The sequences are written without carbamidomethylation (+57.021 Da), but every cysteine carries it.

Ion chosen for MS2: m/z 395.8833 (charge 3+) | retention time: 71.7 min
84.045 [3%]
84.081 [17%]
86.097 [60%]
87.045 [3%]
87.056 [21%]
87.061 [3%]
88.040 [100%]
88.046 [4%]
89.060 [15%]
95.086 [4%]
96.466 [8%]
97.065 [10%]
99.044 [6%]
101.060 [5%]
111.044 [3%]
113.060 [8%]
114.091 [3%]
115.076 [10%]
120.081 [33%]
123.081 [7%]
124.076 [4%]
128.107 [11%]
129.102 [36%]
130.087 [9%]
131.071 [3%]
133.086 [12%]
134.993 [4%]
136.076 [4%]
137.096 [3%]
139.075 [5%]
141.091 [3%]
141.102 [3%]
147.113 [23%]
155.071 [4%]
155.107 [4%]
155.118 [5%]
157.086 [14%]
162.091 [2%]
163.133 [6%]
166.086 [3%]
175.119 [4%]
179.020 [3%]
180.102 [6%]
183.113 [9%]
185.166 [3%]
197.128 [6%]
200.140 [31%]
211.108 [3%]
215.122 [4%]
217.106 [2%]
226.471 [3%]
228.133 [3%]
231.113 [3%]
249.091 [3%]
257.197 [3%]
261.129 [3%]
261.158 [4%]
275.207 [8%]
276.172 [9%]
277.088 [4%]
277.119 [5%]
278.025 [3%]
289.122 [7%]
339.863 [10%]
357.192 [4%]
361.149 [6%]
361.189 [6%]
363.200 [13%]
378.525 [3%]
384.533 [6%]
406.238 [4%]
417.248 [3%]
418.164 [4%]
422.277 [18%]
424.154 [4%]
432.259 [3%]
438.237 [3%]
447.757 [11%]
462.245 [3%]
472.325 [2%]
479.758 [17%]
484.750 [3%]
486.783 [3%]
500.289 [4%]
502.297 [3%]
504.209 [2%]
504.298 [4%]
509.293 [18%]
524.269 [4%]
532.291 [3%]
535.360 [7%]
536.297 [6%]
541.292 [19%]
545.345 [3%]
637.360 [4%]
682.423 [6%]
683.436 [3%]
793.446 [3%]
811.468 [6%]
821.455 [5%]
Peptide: NLM[Oxidation]EFIFKK
Est. probability: 0.99
PTMs: oxidation on M3 | Precursor error: +1.4 ppm | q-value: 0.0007 | Protein: Ribosomal protein L19 (WBGene00111207, A0A4X3NIH5) | Location: 139-147 | Organism: Pristionchus pacificus | Observed mass: 1184.628 Da | Order not fixed by the main ion series: none
Assigned peaks: 147.113 is y_1, 275.207 is y_2, 422.277 is y_3, 535.360 is y_4, 682.423 is y_5, 811.468 is y_6, 406.238 is y_6^2, 479.758 is y_7^2, 536.297 is y_8^2, 228.133 is b_2, 504.209 is b_4, 129.102 is y_1-H2O, 130.087 is y_1-NH3, 257.197 is y_2-H2O, 793.446 is y_6-H2O, 447.757 is y_7-CH4SO^2, 504.298 is y_8-CH4SO^2, 211.108 is b_2-NH3, 87.056 is a_1, 200.140 is a_2, 424.154 is internal-M[Oxidation]EF, 84.045 is immonium E-H2O, 84.081 is immonium K-NH3, 86.097 is immonium L/I, 120.081 is immonium F

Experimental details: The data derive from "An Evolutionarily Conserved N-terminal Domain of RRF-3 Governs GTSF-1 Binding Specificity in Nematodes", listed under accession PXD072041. The study's record names Caenorhabditis briggsae and Pristionchus pacificus. Sample details: material: whole animals (gravid adults); genotype: wild type; treatment: IgG control (rabbit IgG); time: adult; extract: immunoprecipitation. The sample was digested using trypsin. How were the spectra acquired? On Q Exactive Plus, using HCD.